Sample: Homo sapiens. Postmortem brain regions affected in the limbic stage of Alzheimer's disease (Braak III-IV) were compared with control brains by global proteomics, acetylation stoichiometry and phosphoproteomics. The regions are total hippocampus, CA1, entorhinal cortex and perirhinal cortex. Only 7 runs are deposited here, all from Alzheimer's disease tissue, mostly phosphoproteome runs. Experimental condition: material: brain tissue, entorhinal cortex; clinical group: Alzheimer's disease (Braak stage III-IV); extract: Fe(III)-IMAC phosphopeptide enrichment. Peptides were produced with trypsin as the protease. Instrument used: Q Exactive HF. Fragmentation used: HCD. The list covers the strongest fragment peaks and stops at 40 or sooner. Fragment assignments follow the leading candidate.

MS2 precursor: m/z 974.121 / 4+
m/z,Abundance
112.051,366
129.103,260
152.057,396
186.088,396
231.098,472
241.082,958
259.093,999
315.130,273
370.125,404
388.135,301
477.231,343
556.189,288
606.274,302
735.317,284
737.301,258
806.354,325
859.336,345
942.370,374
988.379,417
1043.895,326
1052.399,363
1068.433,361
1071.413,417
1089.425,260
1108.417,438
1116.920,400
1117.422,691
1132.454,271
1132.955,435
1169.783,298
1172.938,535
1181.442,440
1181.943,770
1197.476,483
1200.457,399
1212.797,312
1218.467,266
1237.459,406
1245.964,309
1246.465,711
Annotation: 477.231 -> y5 | 606.274 -> y6 | 735.317 -> y7 | 806.354 -> y8 | 1052.399 -> y19++ | 1116.920 -> y20++ | 1181.442 -> y21++ | 1245.964 -> y22++ | 259.093 -> b2 | 388.135 -> b3 | 1089.425 -> b9 | 1218.467 -> b10 | 129.103 -> y1-H2O | 1043.895 -> y19-NH3++ | 1108.417 -> y20-NH3++ | 1132.454 -> y21-H3PO4++ | 1172.938 -> y21-NH3++ | 1237.459 -> y22-NH3++ | 241.082 -> b2-H2O | 370.125 -> b3-H2O | 556.189 -> b5-H2O | 942.370 -> b8-H2O | 1071.413 -> b9-H2O | 1200.457 -> b10-H2O | 231.098 -> a2 | 186.088 -> GQ internal | 315.130 -> EGQ internal | 1117.422 -> y20++ iso1 | 1132.955 -> y21-H3PO4++ iso1 | 1181.943 -> y21++ iso1 | 1246.465 -> y22++ iso1
First choice: EEEGEKEEEEGQEEEEEEDEGAKS[Phospho]DQAEEGGSEK (0.90)
Monoisotopic mass: 3892.4451 Da
Matched intensity: 81%
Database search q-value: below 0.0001
Protein: Neurofilament medium polypeptide (NEFM, P07197)
Position in protein: 522-555
Protein's organism: Homo sapiens
Observed mass: 3892.455 Da
Order taken from the database: G4-E9, G11-Q12, E16-Q26, G30-K34